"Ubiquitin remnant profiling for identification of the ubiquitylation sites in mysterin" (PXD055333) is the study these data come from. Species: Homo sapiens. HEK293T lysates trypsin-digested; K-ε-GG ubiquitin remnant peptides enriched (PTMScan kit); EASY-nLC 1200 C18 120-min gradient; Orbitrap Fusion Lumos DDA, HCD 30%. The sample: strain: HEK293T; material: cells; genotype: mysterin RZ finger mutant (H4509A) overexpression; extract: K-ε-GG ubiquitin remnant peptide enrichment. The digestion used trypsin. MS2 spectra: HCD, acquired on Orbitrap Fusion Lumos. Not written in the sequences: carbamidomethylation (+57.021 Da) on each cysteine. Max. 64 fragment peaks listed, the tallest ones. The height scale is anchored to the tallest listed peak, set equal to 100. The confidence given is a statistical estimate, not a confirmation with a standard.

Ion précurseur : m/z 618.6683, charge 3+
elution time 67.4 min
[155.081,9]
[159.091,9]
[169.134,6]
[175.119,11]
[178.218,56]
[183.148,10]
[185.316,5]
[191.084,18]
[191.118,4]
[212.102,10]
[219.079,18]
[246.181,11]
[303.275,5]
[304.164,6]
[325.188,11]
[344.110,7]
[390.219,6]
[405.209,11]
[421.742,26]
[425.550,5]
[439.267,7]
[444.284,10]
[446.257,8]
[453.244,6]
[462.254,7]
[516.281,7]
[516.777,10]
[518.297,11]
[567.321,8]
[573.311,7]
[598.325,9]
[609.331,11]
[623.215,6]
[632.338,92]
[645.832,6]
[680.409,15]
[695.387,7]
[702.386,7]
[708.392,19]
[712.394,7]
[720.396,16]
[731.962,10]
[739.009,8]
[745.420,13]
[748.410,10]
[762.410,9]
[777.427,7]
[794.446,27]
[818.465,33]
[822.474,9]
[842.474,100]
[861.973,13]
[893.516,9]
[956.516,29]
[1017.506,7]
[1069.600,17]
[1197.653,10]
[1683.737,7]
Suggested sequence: MSPVK(gg)QLNPINLTER
Confidence: high, 99%
Calculated mass: 1852.9829 Da | Precursor error: +0.1 ppm | Explained intensity: 57% | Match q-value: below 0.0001 | Source protein: RNA 3'-terminal phosphate cyclase (RTCA, O00442) | Organism: Homo sapiens | Measured neutral mass: 1852.983 Da | Order not shown by the fragments: P3-V4
Ions assigned:
y1+	175.119
y2+	304.164
y3+	405.209
y4+	518.297
y5+	632.338
y6+	745.420
y7+	842.474
y7++	421.742
y8+	956.516
y9+	1069.600
y10+	1197.653
y11++	720.396
y13++	818.465
y14++	861.973
b2+	219.079
a2+	191.084
int NP	212.102
int LNP	325.188
int PVK(gg)	439.267
int QLNP	453.244
int PVK(gg)Q	567.321
int PVK(gg)QL	680.409